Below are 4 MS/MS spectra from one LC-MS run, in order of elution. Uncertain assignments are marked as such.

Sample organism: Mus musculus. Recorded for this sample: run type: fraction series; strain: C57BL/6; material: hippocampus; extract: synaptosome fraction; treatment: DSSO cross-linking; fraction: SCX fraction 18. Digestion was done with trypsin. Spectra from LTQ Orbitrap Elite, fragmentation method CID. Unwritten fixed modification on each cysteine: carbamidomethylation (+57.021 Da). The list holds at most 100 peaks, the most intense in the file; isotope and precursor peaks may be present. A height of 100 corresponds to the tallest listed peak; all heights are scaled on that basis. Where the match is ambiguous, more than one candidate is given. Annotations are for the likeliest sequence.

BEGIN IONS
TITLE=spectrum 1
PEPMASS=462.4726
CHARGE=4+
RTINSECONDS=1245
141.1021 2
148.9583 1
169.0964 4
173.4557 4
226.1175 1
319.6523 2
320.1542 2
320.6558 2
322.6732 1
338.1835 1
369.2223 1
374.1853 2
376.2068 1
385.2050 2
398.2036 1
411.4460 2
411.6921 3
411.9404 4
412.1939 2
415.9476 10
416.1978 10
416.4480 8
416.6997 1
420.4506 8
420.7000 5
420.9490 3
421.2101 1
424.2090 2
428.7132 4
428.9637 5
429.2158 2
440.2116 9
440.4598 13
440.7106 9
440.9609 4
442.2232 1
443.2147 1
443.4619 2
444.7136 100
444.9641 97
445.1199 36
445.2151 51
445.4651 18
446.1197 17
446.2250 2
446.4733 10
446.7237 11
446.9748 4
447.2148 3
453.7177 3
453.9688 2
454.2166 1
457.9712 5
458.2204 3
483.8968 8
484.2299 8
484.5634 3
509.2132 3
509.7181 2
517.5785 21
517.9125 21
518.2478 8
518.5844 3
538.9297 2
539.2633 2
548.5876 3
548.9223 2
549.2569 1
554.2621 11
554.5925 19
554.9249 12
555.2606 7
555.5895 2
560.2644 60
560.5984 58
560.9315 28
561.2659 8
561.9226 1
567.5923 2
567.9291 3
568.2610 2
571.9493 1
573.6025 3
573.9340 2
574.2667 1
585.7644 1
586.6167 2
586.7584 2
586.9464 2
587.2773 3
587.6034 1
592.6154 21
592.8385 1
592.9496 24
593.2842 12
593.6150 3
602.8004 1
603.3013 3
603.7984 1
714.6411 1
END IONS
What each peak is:
338.18 → y6++
446.23 → y8++ +TD
483.90 → y13+++
517.58 → y14+++ +T
560.26 → y15+++ +Q
420.45 → y15++++
592.62 → y16+++ +P
444.71 → y16++++
169.10 → b2 +AP
398.20 → b4 +QT
586.76 → b11++
567.59 → b16+++
141.10 → a2
446.47 → precursor-CH4SO++++
457.97 → precursor-H2O++++
458.22 → precursor-NH3++++
226.12 → int AGP
420.70 → y15++++ M+1
420.95 → y15++++ M+2
444.96 → y16++++ M+1
445.22 → y16++++ M+2
445.47 → y16++++ M+3
446.72 → precursor-CH4SO++++ M+1
446.97 → precursor-CH4SO++++ M+2
484.23 → y13+++ M+1
484.56 → y13+++ M+2
517.91 → y14+++ M+1
518.25 → y14+++ M+2
518.58 → y14+++ M+3
560.60 → y15+++ M+1
560.93 → y15+++ M+2
561.27 → y15+++ M+3
592.95 → y16+++ M+1
593.28 → y16+++ M+2
593.62 → y16+++ M+3
Likeliest peptide: APQTGSREETDRAGPM(ox)K - fairly confident, 90%
PTMs: oxidation on M16
Bond coverage: 7 of 16
Organism: Mus musculus
Measured neutral mass: 1845.861 Da

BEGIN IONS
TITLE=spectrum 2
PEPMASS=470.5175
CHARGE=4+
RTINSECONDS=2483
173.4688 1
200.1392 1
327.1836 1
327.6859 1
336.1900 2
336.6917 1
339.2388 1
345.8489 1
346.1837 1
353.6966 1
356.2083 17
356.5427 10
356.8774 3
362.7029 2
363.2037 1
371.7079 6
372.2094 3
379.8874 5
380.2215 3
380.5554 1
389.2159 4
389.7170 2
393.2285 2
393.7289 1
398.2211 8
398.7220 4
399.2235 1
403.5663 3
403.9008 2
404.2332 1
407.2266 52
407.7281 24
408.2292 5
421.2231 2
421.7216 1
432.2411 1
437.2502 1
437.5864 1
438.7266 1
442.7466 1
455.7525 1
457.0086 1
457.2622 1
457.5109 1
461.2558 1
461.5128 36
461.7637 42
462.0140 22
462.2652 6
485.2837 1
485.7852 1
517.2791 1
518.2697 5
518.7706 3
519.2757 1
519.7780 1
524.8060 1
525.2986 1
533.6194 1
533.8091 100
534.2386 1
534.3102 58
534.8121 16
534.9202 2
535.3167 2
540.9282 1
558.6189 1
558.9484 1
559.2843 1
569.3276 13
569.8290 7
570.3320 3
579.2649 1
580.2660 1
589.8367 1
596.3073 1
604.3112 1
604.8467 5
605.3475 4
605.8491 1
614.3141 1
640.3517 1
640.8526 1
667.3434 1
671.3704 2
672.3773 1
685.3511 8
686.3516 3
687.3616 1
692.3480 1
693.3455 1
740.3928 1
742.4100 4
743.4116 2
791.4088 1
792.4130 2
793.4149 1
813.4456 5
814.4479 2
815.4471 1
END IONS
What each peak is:
485.28 → y8++
533.81 → y9++ +P
356.21 → y9+++
569.33 → y10++ +A
379.89 → y10+++
604.85 → y11++ +A
403.57 → y11+++
437.25 → y12+++ +T
339.24 → b3 +KPL
671.37 → b7
336.19 → b7++
742.41 → b8 +A
371.71 → b8++
813.45 → b9 +A
407.23 → b9++
455.75 → b10++ +P
524.81 → y9-H2O++
525.30 → y9-NH3++
327.18 → b7-H2O++
362.70 → b8-H2O++
398.22 → b9-H2O++
327.69 → b7-H2O++ M+1
336.69 → b7++ M+1
356.54 → y9+++ M+1
356.88 → y9+++ M+2
363.20 → b8-H2O++ M+1
372.21 → b8++ M+1
380.22 → y10+++ M+1
380.56 → y10+++ M+2
398.72 → b9-H2O++ M+1
399.22 → b9-H2O++ M+2
403.90 → y11+++ M+1
404.23 → y11+++ M+2
407.73 → b9++ M+1
408.23 → b9++ M+2
437.59 → y12+++ M+1
485.79 → y8++ M+1
534.31 → y9++ M+1
534.81 → y9++ M+2
535.32 → y9++ M+3
569.83 → y10++ M+1
570.33 → y10++ M+2
605.35 → y11++ M+1
605.85 → y11++ M+2
672.38 → b7 M+1
743.41 → b8 M+1
814.45 → b9 M+1
815.45 → b9 M+2
Likeliest peptide: KPLGSSTAAPQRPIATQR - tentative, 60%
Measured neutral mass: 1878.041 Da

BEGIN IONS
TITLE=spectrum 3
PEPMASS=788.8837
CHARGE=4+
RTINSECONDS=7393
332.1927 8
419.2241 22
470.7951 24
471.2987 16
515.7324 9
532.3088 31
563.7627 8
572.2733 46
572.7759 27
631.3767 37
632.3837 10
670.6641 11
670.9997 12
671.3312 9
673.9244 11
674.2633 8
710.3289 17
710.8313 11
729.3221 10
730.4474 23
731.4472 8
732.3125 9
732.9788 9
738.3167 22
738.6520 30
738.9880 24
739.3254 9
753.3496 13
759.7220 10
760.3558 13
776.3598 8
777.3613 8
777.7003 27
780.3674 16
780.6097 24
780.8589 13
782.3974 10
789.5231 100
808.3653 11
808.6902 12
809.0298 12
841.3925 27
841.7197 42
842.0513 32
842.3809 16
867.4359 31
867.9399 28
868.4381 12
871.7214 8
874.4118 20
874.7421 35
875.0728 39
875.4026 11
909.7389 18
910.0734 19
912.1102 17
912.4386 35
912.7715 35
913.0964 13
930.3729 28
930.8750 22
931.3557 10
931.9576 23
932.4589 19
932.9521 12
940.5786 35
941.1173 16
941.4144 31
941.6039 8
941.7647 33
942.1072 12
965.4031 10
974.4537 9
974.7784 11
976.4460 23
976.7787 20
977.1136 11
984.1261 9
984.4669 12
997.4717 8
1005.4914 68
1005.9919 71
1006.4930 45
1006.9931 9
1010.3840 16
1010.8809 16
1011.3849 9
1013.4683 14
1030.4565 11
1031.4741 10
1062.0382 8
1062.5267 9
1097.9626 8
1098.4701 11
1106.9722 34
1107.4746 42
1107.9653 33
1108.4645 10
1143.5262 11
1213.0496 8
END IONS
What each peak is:
332.19 → y3 +QGK
419.22 → y4 +S
532.31 → y5 +I
631.38 → y6 +V
730.45 → y7 +V
940.58 → y9 +PL
470.80 → y9++
867.44 → y16++
931.96 → y17++ +E
1005.49 → y18++ +F
670.66 → y18+++
1062.04 → y19++ +I
753.35 → b7
1030.46 → b9 +YN
515.73 → b9++
572.27 → b10++ +I
710.33 → b12++ +FE
1106.97 → b19++
738.32 → b19+++
808.37 → b21+++ +PL
841.39 → b22+++ +V
874.41 → b23+++ +V
912.11 → b24+++ +I
941.12 → b25+++ +S
563.76 → b10-NH3++
1097.96 → b19-H2O++
471.30 → y9++ M+1
572.78 → b10++ M+1
632.38 → y6 M+1
671.00 → y18+++ M+1
671.33 → y18+++ M+2
710.83 → b12++ M+1
731.45 → y7 M+1
738.65 → b19+++ M+1
738.99 → b19+++ M+2
739.33 → b19+++ M+3
841.72 → b22+++ M+1
842.05 → b22+++ M+2
842.38 → b22+++ M+3
867.94 → y16++ M+1
868.44 → y16++ M+2
874.74 → b23+++ M+1
875.07 → b23+++ M+2
875.40 → b23+++ M+3
912.44 → b24+++ M+1
912.77 → b24+++ M+2
932.46 → y17++ M+1
1005.99 → y18++ M+1
1006.49 → y18++ M+2
1006.99 → y18++ M+3
1098.47 → b19-H2O++ M+1
1107.47 → b19++ M+1
Likeliest peptide: THNSALEYNIFEGM(ox)ECRGSPLVVISQGK - fairly confident, 90%
PTMs: oxidation on M14
Bond coverage: 11 of 27
Organism: Mus musculus
Measured neutral mass: 3151.506 Da

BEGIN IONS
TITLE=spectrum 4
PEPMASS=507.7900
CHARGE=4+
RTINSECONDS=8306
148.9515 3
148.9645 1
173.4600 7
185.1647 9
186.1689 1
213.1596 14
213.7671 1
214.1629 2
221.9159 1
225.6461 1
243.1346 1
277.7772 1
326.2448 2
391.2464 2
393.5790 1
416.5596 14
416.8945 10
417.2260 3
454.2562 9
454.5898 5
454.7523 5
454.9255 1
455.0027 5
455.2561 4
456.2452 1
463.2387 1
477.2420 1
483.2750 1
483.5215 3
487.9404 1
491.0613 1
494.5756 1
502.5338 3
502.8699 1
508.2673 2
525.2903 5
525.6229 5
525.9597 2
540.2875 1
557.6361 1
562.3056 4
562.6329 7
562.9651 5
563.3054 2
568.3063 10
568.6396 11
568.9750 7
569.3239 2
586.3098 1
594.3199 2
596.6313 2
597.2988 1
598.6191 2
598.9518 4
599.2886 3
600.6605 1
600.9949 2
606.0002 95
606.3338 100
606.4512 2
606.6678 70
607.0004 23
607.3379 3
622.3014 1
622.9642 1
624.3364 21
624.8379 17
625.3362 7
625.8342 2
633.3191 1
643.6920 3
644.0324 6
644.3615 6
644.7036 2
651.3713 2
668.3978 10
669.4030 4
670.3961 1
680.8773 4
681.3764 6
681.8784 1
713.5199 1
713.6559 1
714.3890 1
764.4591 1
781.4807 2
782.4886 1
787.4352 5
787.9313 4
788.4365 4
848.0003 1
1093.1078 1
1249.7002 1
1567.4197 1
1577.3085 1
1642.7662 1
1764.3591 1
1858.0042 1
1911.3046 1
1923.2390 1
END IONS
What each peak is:
540.29 → y9++
624.34 → y11++ +PA
416.56 → y11+++
680.88 → y12++ +L
454.26 → y12+++
787.44 → y14++ +NV
525.29 → y14+++
568.31 → y15+++ +E
606.00 → y16+++ +L
454.75 → y16++++
643.69 → y17+++ +L
213.16 → b2 +VL
326.24 → b3 +L
569.32 → b5 +EN
668.40 → b6 +V
781.48 → b7 +L
651.37 → b6-NH3
764.46 → b7-NH3
185.16 → a2
243.13 → int LE
456.25 → int LENV
186.17 → a2 M+1
214.16 → b2 M+1
416.89 → y11+++ M+1
417.23 → y11+++ M+2
454.59 → y12+++ M+1
454.93 → y12+++ M+2
455.00 → y16++++ M+1
455.26 → y16++++ M+2
525.62 → y14+++ M+1
525.96 → y14+++ M+2
568.64 → y15+++ M+1
568.98 → y15+++ M+2
606.33 → y16+++ M+1
606.67 → y16+++ M+2
607.00 → y16+++ M+3
624.84 → y11++ M+1
625.34 → y11++ M+2
625.83 → y11++ M+3
644.03 → y17+++ M+1
644.36 → y17+++ M+2
669.40 → b6 M+1
681.38 → y12++ M+1
681.88 → y12++ M+2
782.49 → b7 M+1
787.93 → y14++ M+1
788.44 → y14++ M+2
Likeliest peptide: VLLENVLPAHVAEHFLAR - fairly confident, 90%
PTMs: none
Bond coverage: 8 of 17
Organism: Mus musculus
Measured neutral mass: 2027.131 Da